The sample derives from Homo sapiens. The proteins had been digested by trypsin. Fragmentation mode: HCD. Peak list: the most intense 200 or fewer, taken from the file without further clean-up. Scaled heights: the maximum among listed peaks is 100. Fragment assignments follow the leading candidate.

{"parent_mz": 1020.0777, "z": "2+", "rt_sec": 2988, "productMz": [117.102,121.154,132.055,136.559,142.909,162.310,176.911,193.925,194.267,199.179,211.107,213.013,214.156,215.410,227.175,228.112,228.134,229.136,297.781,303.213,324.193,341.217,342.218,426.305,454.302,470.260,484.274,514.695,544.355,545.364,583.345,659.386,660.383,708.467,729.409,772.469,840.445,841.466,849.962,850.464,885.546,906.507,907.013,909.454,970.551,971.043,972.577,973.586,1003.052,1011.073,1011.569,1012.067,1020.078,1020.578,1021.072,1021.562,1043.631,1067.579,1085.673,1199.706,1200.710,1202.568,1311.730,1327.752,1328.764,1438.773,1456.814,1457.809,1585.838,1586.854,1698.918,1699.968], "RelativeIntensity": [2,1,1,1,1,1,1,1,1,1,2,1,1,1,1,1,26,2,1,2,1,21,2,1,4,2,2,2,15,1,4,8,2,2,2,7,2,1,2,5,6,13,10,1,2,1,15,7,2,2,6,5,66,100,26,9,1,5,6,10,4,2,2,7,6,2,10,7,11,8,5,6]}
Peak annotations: int(LL-CO) (199.179) | b2-NH3 (211.107) | int(LL) (227.175) | b2 (228.134) | b2 13C (229.136) | y2 (303.213) | b3-NH3 (324.193) | b3 (341.217) | b3 13C (342.218) | a4 (426.305) | b4 (454.302) | int(LLDQ) (470.260) | int(QLLE) (484.274) | y4 (544.355) | b5 (583.345) | y5 (659.386) | y5 13C (660.383) | y6 (772.469) | b7 (840.445) | y14-NH3++ (841.466) | y14++ (849.962) | y7 (885.546) | y15++ (906.507) | y15++ 13C (907.013) | y16++ (970.551) | y8 (972.577) | y8 13C (973.586) | parent-H2O++ (1011.073) | parent-NH3++ (1011.569) | parent-NH3++ 13C (1012.067) | parent++ (1020.078) | parent++ 13C (1020.578) | parent++ 13C2 (1021.072) | b9 (1067.579) | y9 (1085.673) | y10 (1199.706) | y10 13C (1200.710) | y11 (1327.752) | y11 13C (1328.764) | y12-H2O (1438.773) | y12 (1456.814) | y12 13C (1457.809) | y13 (1585.838) | y13 13C (1586.854) | y14 (1698.918)
Best match: VQLLEEQNLSLLDQLRK
Conf.: very strong, 99%
Alternatives: n/a
Elemental formula: C89H155N25O29
Precursor mass error: -0.7 ppm
Explained intensity: 90%
Cleavages seen: 14 of 16
Observed mass: 2038.141 Da
Residues whose order the peaks leave open: Q14-L15, R16-K17